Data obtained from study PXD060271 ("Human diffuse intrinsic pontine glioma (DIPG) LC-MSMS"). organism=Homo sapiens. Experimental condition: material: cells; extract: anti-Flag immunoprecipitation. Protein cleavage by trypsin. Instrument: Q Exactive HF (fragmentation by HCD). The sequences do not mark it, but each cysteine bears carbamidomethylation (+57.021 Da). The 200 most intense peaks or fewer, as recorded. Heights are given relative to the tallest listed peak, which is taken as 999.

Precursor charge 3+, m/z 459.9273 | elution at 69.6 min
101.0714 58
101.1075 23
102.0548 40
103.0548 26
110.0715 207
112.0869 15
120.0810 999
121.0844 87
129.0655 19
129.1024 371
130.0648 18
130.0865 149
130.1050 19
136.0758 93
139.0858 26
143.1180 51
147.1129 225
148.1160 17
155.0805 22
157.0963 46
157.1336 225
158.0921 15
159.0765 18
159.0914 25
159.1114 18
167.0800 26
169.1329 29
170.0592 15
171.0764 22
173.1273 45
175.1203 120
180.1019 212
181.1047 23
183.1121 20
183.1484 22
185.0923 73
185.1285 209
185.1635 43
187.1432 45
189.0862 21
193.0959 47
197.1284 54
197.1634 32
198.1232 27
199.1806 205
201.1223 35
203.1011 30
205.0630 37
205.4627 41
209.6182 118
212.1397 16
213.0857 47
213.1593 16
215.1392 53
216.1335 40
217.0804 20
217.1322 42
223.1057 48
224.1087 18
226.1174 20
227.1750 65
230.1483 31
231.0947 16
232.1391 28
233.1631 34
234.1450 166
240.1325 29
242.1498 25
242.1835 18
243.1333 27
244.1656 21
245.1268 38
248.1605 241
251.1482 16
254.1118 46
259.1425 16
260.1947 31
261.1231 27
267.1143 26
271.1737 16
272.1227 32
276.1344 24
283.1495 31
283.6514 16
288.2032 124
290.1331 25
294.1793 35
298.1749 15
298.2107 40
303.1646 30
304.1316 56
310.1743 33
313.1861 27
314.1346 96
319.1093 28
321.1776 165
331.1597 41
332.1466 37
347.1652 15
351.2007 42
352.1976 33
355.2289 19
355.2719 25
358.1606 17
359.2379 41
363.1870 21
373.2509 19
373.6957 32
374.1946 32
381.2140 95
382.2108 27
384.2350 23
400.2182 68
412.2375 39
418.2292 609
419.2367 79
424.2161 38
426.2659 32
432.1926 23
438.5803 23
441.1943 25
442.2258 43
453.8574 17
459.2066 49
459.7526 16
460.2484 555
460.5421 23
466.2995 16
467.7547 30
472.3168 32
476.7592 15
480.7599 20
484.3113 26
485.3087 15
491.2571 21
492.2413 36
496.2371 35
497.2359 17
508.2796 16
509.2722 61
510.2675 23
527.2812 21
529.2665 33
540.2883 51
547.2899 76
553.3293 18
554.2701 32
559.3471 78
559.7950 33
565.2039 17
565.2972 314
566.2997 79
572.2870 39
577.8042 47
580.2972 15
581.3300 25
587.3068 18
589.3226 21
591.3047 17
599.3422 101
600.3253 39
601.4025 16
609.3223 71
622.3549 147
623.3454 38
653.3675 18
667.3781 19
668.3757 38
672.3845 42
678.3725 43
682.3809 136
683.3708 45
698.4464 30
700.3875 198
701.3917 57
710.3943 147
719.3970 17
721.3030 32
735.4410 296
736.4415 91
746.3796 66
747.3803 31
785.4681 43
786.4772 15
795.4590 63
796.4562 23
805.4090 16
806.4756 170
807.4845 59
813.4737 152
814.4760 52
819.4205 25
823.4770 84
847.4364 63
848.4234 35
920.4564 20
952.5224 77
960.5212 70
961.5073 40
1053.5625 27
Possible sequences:
1. KLLEDTLFPSSK: very strong, 99%
PTMs: none
Formula: C63H104N14O20
Calculated monoisotopic mass: 1376.7551 Da
Backbone bonds with an ion: 10 of 11
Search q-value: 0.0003
Residues whose order the peaks leave open: K1-L2
Explained peaks:
immonium F 120.0810
y4 418.2292
y1-H2O 129.1024
y5 565.2972
y1 147.1129
internal LL-CO 199.1806
b6 700.3875
y2 234.1450
y3 321.1776
b7 813.4737
y1-NH3 130.0865
b6-H2O 682.3809
y4 2+ 209.6182
b5 599.3422
y7-H2O 2+ 381.2140
immonium F M+1 121.0844
y5 M+1 566.2997
y4 M+1 419.2367
y5-H2O 547.2899
internal PS 185.0923
y4-H2O 400.2182
internal LL 227.1750
b7-H2O 795.4590
b6 M+1 701.3917
internal TL-H2O 197.1284
internal TL 215.1392
b7 M+1 814.4760
internal LEDT 459.2066
internal PS-CO 157.0963
internal PSS-H2O 254.1118
internal TL-CO 187.1432
y6 678.3725
internal FP-CO 217.1322
immonium E 102.0548
y2-H2O 216.1335
internal FP 245.1268
y10-H2O 2+ 559.7950
internal PSS 272.1227
y5 2+ 283.1495
y3-H2O 303.1646
b3-H2O 2+ 169.1329
internal LE 243.1333
b4 484.3113
internal PS-H2O 167.0800
b5-H2O 581.3300
b3 355.2719
b7-H2O M+1 796.4562
a1 101.1075
internal DT-CO 189.0862
internal DT 217.0804
y1-H2O M+1 130.1050
b2 242.1835
y1 M+1 148.1160
internal LED 358.1606
y5 2+ M+1 283.6514
b4-H2O 466.2995